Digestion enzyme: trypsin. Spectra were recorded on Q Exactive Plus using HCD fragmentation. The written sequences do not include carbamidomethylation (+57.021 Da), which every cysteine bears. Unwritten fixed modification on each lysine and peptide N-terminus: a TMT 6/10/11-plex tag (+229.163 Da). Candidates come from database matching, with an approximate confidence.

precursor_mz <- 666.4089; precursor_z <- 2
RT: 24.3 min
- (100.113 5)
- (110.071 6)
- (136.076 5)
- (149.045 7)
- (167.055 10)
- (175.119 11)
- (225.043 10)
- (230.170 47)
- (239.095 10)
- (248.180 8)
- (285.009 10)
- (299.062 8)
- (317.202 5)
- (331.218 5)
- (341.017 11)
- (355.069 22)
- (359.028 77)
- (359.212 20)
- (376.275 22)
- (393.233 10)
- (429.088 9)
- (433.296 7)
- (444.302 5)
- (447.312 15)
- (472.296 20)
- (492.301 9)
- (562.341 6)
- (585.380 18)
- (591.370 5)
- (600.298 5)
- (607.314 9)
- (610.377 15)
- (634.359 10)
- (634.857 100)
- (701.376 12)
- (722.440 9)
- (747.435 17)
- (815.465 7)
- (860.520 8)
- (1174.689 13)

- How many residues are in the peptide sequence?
  Its length is 7 residues.

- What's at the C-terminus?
  Lysine, symbol K.

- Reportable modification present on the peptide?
  None to report.

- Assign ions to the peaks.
  376.275 [y1 +K], 447.312 [y2 +A], 610.377 [y3 +Y], 747.435 [y4 +H], 860.520 [y5 +I], 359.212 [b1 +E], 472.296 [b2 +I], 585.380 [b3 +I], 722.440 [b4 +H], 331.218 [a1], 444.302 [a2], 110.071 [Imm-H], 136.076 [Imm-Y], 230.170 [cleaved tag]

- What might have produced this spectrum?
  * EIIHYAK - 99%

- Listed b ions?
  b1, b2, b3 and b4.

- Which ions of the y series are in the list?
  y1, y2, y3, y4 and y5.